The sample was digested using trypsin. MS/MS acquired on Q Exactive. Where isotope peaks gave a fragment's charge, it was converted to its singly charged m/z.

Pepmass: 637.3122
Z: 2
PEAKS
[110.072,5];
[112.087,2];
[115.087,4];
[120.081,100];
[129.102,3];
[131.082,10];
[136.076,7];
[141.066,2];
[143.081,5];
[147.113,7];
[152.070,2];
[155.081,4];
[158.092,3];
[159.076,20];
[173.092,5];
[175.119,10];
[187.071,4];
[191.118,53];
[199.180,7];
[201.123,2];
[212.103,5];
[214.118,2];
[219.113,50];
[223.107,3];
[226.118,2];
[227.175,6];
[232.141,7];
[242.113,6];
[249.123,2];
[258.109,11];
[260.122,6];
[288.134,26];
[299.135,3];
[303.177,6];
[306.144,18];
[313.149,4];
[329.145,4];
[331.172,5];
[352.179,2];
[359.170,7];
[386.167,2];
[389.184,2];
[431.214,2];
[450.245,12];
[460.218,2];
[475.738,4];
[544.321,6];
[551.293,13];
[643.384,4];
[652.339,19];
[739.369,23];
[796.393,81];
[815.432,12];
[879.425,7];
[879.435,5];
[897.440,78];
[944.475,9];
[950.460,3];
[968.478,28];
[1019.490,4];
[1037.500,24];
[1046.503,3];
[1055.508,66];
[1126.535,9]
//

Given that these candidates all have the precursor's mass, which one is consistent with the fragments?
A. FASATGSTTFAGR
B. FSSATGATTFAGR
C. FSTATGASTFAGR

Pick A, FASATGSTTFAGR. Matched b and y ions by option: 13 for A, 7 for B and 6 for C.

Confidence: firm
Fragment matches: 112.087 = imm. R-NH3, 120.081 = imm. F, 131.082 = internal AS-CO, 141.066 = internal AS-H2O, 155.081 = internal AT-H2O, 158.092 = y1-NH3, 159.076 = internal AS, 173.092 = internal AT, 175.119 = y1, 191.118 = a2, 219.113 = b2, 232.141 = y2, 242.113 = internal SAT-H2O, 249.123 = internal TF, 260.122 = internal SAT, 288.134 = b3-H2O, 303.177 = y3, 306.144 = b3, 359.170 = b4-H2O, 450.245 = y4, 460.218 = b5-H2O, 475.738 = y10-H2O++, 551.293 = y5, 652.339 = y6, 739.369 = y7, 796.393 = y8, 879.435 = y9-H2O, 897.440 = y9, 950.460 = y10-H2O, 968.478 = y10, 1037.500 = y11-H2O, 1055.508 = y11